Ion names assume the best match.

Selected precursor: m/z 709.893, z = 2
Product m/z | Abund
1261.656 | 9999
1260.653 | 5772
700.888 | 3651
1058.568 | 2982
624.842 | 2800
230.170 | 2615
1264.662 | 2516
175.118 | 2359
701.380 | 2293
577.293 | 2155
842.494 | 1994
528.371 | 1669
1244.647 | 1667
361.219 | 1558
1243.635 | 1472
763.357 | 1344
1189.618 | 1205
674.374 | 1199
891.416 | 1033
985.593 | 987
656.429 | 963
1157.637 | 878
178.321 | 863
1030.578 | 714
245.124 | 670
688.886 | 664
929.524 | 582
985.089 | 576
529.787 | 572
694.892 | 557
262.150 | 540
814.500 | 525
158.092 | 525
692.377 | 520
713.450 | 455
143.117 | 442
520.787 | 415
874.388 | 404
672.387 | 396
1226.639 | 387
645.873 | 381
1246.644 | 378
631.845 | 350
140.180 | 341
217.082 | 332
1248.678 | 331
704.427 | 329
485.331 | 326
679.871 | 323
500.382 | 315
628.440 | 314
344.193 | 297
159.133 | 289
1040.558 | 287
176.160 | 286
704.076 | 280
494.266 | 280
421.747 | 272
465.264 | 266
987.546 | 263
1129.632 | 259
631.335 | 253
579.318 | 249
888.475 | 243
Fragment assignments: 175.118 is y1+ +R, 262.150 is y2+ +S, 361.219 is y3+ +V, 577.293 is y5+ +SE, 763.357 is y7+ +GE, 891.416 is y8+ +Q, 1248.678 is y9+ +K(tmt), 624.842 is y9++, 674.374 is y10++ +V, 528.371 is b3+ +AVK(tmt), 656.429 is b4+ +Q, 713.450 is b5+ +G, 842.494 is b6+ +E, 421.747 is b6++, 929.524 is b7+ +S, 465.264 is b7++, 1058.568 is b8+ +E, 529.787 is b8++, 1157.637 is b9+ +V, 579.318 is b9++, 158.092 is y1-NH3+, 245.124 is y2-NH3+, 344.193 is y3-NH3+, 874.388 is y8-NH3+, 1040.558 is b8-H2O+, 520.787 is b8-H2O++, 143.117 is a2+, 814.500 is a6+, 1030.578 is a8+, 700.888 is parent-H2O++, 701.380 is parent-NH3++, 217.082 is int ES, 672.387 is int K(tmt)QGE, 230.170 is intact tag
Proposed peptide: AVK(tmt)QGESEVSR
Confidence: 0.99
Modifications: a TMT 6/10/11-plex tag on K3 | Formula: C56[13C]4H104N17[15N]O21 | Calculated monoisotopic mass: 1417.7728 Da | Intensity explained: 54% | Bonds covered: 10 of 10 | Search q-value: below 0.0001 | Source protein: Cytoskeleton-associated protein 4 (CKAP4, Q07065) | Position in protein: 189-199 | Protein's organism: Homo sapiens | Neutral mass: 1417.771 Da

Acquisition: Species sampled: Homo sapiens. Experimental condition: material: cultured cells. The protein sample was treated with trypsin for digestion. Instrument used: Orbitrap Fusion Lumos. Fragmentation used: HCD.